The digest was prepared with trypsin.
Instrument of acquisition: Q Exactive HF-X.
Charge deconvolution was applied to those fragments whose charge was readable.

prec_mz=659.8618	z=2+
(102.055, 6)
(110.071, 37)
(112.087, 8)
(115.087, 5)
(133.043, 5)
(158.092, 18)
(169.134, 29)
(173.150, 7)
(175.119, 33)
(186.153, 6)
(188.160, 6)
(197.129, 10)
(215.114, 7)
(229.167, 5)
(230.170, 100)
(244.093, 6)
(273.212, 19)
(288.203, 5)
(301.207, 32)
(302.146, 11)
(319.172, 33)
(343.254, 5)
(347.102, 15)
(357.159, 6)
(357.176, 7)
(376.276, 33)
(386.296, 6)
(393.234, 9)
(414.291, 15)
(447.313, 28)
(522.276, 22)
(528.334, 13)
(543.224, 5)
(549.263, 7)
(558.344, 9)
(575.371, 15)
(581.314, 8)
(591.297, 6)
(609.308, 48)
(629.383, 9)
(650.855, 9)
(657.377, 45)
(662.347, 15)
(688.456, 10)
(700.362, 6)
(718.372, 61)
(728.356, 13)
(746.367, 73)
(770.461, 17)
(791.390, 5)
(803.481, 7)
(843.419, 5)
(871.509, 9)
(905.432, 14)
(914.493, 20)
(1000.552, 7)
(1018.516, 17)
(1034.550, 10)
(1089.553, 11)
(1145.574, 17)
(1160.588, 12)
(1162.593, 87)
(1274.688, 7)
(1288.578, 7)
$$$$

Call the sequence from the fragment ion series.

The precursor has m/z 659.8618 and charge 2+, which gives a neutral mass of 1317.709 Da.

y series, read from the C-terminus, beginning at water plus a proton (19.018):
y1 175.119: +156.101 = R
y3 319.172: +144.053 = a mass that would fit G + S
y5 549.263: +230.091 = a mass that would fit E + T, or M + V
y6 662.347: +113.084 = L/I
y7 791.390: +129.043 = E
y8 905.432: +114.042 = N
y9 1018.516: +113.084 = L/I
Final y -> MH+: 300.20 = A with the terminal +229.16

From the N-terminus, the b series, with one proton (1.007) as its origin:
b1 301.207: +300.200 = A with the terminal +229.16
b2 414.291: +113.084 = L/I
b3 528.334: +114.043 = N
b4 657.377: +129.043 = E
b5 770.461: +113.084 = L/I
b6 871.509: +101.048 = T
b7 1000.552: +129.043 = E
Final b -> MH+ less water: 300.15 = a stretch of undetermined residues

From these steps alone: (tmt)-ALNELTE<gap 144.053>R. I and L are not distinguished.

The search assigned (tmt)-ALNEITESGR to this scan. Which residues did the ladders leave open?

SG weighs 144.053, for the gap of 144.053.
Total: 1317.709 Da calculated, 1317.709 Da from the precursor.

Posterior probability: 99%
Annotation: {"102.055": "imm. E", "112.087": "imm. R-NH3", "158.092": "y1-NH3", "175.119": "y1", "215.114": "y2-NH3", "230.170": "intact tag", "273.212": "a1", "301.207": "b1", "302.146": "y3-NH3", "319.172": "y3", "357.176": "internal LNE", "386.296": "a2", "414.291": "b2", "528.334": "b3", "549.263": "y5", "629.383": "a4", "650.855": "precursor-H2O++", "657.377": "b4", "662.347": "y6", "770.461": "b5", "791.390": "y7", "871.509": "b6", "905.432": "y8", "1000.552": "b7", "1018.516": "y9"}